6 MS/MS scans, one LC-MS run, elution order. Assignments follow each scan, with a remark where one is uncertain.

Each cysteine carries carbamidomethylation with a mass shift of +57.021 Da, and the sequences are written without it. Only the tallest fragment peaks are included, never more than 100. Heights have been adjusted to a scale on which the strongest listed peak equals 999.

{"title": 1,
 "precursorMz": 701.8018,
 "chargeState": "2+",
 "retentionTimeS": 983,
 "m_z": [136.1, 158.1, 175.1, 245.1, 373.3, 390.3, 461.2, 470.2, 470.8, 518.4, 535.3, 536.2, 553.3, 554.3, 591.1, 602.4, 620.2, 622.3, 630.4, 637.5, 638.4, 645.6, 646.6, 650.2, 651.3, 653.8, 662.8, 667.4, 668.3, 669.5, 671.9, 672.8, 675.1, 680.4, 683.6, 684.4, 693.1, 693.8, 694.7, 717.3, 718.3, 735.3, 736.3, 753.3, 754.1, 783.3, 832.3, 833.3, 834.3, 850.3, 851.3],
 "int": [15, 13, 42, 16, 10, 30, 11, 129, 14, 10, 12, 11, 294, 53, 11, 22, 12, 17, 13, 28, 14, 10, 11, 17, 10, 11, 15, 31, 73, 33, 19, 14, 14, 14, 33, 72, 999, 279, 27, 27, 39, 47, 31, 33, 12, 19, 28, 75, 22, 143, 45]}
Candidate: QGYDRDN[Deamidated]YGASR, 99%
PTMs: deamidation on N7; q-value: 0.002
Peak labels:
| m/z | ion |
|---|---|
| 175.1 | y_1 |
| 390.3 | y_4 |
| 553.3 | y_5 |
| 668.3 | y_6 |
| 470.2 | y_8++ |
| 735.3 | b_6 |
| 850.3 | b_7 |
| 602.4 | b_5-H2O |
| 717.3 | b_6-H2O |
| 718.3 | b_6-NH3 |
| 832.3 | b_7-H2O |
| 833.3 | b_7-NH3 |
| 693.1 | p-H2O++ |
| 554.3 | y_5 M+1 |
| 669.5 | y_6 M+1 |
| 834.3 | b_7-NH3 M+1 |
| 851.3 | b_7 M+1 |

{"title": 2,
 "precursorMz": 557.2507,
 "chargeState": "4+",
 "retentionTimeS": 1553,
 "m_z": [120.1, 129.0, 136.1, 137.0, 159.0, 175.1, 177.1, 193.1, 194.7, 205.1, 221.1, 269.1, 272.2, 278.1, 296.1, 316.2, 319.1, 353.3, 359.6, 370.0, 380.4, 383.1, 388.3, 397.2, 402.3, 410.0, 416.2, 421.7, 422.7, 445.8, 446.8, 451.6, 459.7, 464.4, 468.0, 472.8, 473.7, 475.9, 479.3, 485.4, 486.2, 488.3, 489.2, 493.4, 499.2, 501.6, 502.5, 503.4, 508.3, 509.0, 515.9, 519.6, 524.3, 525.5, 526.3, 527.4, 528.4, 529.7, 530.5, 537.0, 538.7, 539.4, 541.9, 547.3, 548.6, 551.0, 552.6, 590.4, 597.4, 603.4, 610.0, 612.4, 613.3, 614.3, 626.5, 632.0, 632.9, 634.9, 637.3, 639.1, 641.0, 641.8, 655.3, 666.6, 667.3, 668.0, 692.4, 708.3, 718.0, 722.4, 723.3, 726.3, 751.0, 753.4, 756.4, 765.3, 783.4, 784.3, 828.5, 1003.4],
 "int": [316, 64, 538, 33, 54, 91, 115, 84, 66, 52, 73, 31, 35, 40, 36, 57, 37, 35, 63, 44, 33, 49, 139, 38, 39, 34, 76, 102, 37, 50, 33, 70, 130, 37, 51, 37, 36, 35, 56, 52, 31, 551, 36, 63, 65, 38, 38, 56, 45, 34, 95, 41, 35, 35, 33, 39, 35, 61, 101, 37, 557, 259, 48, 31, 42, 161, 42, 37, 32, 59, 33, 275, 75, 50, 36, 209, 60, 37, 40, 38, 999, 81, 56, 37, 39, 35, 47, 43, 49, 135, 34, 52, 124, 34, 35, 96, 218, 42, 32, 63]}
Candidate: TGHTEEAGYGFTGSAEQN[Deamidated]GRR, 99%
PTMs: deamidation on N18; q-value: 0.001
Peak labels:
| m/z | ion |
|---|---|
| 175.1 | y_1 |
| 388.3 | y_3 |
| 503.4 | y_4 |
| 459.7 | y_8++ |
| 488.3 | y_9++ |
| 538.7 | y_10++ |
| 612.4 | y_11++ |
| 641.0 | y_12++ |
| 722.4 | y_13++ |
| 751.0 | y_14++ |
| 159.0 | b_2 |
| 296.1 | b_3 |
| 397.2 | b_4 |
| 655.3 | b_6 |
| 726.3 | b_7 |
| 783.4 | b_8 |
| 1003.4 | b_10 |
| 632.0 | y_12-H2O++ |
| 765.3 | b_8-H2O |
| 120.1 | F immonium |
| 136.1 | Y immonium |
| 784.3 | b_8 M+1 |

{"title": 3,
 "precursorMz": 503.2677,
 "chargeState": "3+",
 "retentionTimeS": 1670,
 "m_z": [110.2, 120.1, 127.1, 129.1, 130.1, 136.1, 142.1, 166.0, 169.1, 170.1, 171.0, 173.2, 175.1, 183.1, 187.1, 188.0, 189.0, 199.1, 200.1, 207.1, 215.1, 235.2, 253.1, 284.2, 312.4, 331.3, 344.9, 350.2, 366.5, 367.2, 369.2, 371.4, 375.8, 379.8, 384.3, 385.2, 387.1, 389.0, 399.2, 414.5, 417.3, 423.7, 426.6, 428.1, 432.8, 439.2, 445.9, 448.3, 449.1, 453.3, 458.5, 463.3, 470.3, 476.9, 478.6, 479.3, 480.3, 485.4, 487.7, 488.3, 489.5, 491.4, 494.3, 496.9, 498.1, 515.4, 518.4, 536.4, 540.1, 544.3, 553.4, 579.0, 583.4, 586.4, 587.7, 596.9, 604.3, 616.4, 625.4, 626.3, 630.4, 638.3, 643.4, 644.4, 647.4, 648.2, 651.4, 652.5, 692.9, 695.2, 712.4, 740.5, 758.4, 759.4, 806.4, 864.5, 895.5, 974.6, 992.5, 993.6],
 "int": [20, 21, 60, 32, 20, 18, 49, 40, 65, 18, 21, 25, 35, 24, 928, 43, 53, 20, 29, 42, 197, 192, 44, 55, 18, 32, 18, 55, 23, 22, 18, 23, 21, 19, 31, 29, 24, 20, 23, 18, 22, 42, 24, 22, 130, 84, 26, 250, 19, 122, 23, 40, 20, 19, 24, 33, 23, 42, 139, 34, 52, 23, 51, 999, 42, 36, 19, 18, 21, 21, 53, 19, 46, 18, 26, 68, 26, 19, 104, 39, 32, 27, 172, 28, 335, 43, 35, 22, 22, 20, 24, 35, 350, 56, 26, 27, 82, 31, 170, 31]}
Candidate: DVTSIPHN[Deamidated]GVRPSK, 98%
PTMs: deamidation on N8; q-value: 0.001
Peak labels:
| m/z | ion |
|---|---|
| 331.3 | y_3 |
| 643.4 | y_6 |
| 758.4 | y_7 |
| 895.5 | y_8 |
| 448.3 | y_8++ |
| 992.5 | y_9 |
| 496.9 | y_9++ |
| 553.4 | y_10++ |
| 596.9 | y_11++ |
| 647.4 | y_12++ |
| 215.1 | b_2 |
| 129.1 | y_1-H2O |
| 625.4 | y_6-H2O |
| 439.2 | y_8-H2O++ |
| 487.7 | y_9-H2O++ |
| 187.1 | a_2 |
| 626.3 | y_6-H2O M+1 |
| 644.4 | y_6 M+1 |
| 759.4 | y_7 M+1 |
| 993.6 | y_9 M+1 |

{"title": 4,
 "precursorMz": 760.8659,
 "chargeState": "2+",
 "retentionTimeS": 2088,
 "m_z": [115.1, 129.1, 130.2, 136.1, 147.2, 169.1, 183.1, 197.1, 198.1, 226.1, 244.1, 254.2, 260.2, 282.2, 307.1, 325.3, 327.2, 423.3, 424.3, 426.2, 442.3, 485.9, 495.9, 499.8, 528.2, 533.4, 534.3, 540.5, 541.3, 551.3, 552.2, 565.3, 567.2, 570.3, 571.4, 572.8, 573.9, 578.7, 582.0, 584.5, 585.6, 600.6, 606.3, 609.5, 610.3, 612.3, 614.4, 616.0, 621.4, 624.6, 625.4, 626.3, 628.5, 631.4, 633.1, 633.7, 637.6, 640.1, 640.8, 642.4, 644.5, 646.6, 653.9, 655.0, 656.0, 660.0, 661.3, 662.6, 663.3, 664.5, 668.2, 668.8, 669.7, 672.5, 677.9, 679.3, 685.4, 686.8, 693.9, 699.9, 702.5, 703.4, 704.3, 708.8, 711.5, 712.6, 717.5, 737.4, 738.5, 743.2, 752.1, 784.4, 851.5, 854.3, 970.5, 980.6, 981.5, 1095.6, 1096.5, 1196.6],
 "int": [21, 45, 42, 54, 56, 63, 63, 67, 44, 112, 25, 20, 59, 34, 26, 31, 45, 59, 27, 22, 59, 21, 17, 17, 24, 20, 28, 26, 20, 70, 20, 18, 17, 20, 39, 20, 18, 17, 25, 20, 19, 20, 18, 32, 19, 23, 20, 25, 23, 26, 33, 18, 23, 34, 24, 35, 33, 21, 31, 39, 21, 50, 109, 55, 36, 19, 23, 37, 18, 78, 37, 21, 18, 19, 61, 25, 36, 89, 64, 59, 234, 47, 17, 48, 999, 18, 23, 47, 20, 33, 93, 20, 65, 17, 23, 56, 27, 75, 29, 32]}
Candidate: VPQTDEQGN[Deamidated]QYLK, 80% or VPQTDEQ[Deamidated]GNQYLK, 20%
Peak labels for the leading candidate:
| m/z | ion |
|---|---|
| 147.2 | y_1 |
| 260.2 | y_2 |
| 423.3 | y_3 |
| 551.3 | y_4 |
| 851.5 | y_7 |
| 1095.6 | y_9 |
| 1196.6 | y_10 |
| 711.5 | y_12++ |
| 197.1 | b_2 |
| 325.3 | b_3 |
| 970.5 | b_9 |
| 129.1 | y_1-H2O |
| 653.9 | y_11-H2O++ |
| 702.5 | y_12-H2O++ |
| 307.1 | b_3-H2O |
| 169.1 | a_2 |
| 642.4 | a_6 |
| 752.1 | p-H2O++ |
| 136.1 | Y immonium |
| 552.2 | y_4 M+1 |
| 1096.5 | y_9 M+1 |

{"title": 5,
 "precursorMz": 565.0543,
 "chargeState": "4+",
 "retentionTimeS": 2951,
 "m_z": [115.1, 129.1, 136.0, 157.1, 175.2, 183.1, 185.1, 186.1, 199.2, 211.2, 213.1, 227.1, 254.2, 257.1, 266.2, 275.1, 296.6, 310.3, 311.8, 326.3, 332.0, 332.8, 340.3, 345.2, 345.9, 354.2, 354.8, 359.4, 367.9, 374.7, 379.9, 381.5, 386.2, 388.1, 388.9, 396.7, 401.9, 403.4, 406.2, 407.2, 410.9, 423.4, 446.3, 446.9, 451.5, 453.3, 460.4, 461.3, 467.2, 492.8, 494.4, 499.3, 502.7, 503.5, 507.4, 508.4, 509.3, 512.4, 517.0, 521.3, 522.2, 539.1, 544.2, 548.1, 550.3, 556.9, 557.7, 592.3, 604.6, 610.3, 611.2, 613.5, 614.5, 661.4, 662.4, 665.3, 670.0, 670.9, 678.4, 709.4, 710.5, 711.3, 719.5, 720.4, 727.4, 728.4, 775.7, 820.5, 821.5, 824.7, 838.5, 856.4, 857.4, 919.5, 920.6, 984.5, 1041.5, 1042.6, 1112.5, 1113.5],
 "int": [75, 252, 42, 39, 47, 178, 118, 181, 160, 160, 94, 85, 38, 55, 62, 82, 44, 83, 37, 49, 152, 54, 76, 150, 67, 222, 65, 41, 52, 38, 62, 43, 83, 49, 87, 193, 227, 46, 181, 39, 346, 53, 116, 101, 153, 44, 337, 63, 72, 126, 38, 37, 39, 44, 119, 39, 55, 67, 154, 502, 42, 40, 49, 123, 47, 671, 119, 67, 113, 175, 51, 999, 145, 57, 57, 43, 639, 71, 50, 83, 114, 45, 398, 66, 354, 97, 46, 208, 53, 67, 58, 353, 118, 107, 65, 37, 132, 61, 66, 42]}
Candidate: unassigned

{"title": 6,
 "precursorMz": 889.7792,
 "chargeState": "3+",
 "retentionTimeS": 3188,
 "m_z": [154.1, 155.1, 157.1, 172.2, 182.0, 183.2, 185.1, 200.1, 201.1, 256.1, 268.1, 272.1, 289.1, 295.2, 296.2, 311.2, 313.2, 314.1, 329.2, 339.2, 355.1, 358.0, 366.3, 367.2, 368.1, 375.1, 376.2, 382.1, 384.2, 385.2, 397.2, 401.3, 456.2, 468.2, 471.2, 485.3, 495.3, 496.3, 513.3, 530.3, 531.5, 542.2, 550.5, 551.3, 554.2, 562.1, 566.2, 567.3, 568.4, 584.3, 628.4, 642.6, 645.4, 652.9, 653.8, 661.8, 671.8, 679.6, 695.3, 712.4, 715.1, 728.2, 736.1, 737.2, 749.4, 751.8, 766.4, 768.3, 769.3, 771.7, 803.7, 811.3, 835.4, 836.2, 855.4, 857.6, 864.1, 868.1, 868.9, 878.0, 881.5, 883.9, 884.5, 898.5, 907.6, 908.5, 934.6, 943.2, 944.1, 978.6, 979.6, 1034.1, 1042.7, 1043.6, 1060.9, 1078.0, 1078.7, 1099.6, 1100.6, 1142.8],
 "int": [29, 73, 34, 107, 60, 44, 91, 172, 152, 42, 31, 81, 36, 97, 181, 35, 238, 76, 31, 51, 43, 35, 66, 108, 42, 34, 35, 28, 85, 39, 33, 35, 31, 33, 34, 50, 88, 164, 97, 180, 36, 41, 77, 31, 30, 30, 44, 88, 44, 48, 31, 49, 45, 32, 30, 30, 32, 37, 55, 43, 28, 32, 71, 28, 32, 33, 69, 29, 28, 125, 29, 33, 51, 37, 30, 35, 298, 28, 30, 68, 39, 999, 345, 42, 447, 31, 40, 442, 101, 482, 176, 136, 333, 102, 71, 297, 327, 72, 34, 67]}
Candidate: QALAEAQAASGQAQQN[Deamidated]GQRLDQLGGR, 75% or QALAEAQAASGQAQQNGQ[Deamidated]RLDQLGGR, 15%
Peak labels for the leading candidate:
| m/z | ion |
|---|---|
| 289.1 | y_3 |
| 530.3 | y_5 |
| 645.4 | y_6 |
| 1099.6 | y_10 |
| 771.7 | y_14++ |
| 864.1 | y_16++ |
| 907.6 | y_17++ |
| 943.2 | y_18++ |
| 978.6 | y_19++ |
| 1078.0 | y_21++ |
| 200.1 | b_2 |
| 313.2 | b_3 |
| 384.2 | b_4 |
| 513.3 | b_5 |
| 584.3 | b_6 |
| 712.4 | b_7 |
| 272.1 | y_3-NH3 |
| 295.2 | b_3-H2O |
| 296.2 | b_3-NH3 |
| 367.2 | b_4-NH3 |
| 495.3 | b_5-H2O |
| 496.3 | b_5-NH3 |
| 567.3 | b_6-NH3 |
| 766.4 | b_8-NH3 |
| 172.2 | a_2 |
| 1042.7 | y_20++ or y_9 |
| 883.9 | p-H2O+++ |
| 531.5 | y_5 M+1 |
| 568.4 | b_6-NH3 M+1 |
| 1100.6 | y_10 M+1 |

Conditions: The study's record names Rhizobium sp. Leaf68 and Sphingomonas sp. Leaf257. Digested with trypsin. Instrument: Orbitrap Fusion; fragmentation: HCD. Fragment tolerance: 0.5 m/z.